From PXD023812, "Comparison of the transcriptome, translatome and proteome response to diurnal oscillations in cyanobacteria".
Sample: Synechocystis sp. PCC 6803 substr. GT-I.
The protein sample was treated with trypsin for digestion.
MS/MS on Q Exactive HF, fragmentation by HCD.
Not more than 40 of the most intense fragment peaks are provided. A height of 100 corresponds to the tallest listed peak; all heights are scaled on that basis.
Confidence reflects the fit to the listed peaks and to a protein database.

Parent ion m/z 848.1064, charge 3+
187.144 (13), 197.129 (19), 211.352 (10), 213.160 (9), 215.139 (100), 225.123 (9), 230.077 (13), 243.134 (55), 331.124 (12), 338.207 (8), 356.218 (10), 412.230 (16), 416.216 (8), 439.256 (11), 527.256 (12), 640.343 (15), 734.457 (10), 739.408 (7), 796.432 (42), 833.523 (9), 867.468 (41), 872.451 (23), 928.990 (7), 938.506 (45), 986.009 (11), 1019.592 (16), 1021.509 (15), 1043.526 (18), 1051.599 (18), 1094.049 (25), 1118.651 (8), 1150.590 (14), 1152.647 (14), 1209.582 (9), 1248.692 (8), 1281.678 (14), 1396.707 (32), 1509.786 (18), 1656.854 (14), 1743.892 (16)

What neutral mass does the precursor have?
2541.297 Da [(m/z − 1.00728) × 3].

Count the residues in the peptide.
The peptide has 23 residues.

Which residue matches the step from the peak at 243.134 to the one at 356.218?
The interval measures 113.084 and matches leucine or isoleucine (L/I), residue mass 113.084.

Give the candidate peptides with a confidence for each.
* EILTN[+0.9840]NISFIDETLAAGVIDHQK, probability 90%
* EILTNN[+0.9840]ISFIDETLAAGVIDHQK, probability 10%

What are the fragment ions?
213.160 -> internal VI, 215.139 -> a2, 225.123 -> b2-H2O, 230.077 -> internal N[+0.9840]N, 243.134 -> b2, 331.124 -> internal TN[+0.9840]N, 338.207 -> b3-H2O, 356.218 -> b3, 412.230 -> y3, 439.256 -> b4-H2O, 527.256 -> y4, 640.343 -> y5, 739.408 -> y6, 796.432 -> y7, 867.468 -> y8, 872.451 -> y16²⁺, 928.990 -> y17²⁺, 938.506 -> y9, 986.009 -> y18²⁺, 1043.526 -> y19²⁺, 1051.599 -> y10, 1094.049 -> y20²⁺, 1150.590 -> y21²⁺, 1152.647 -> y11, 1281.678 -> y12, 1396.707 -> y13, 1509.786 -> y14, 1656.854 -> y15, 1743.892 -> y16

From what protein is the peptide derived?
Slr0708 protein (slr0708, Q55972), residues 178 to 200.

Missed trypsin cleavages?
No, none.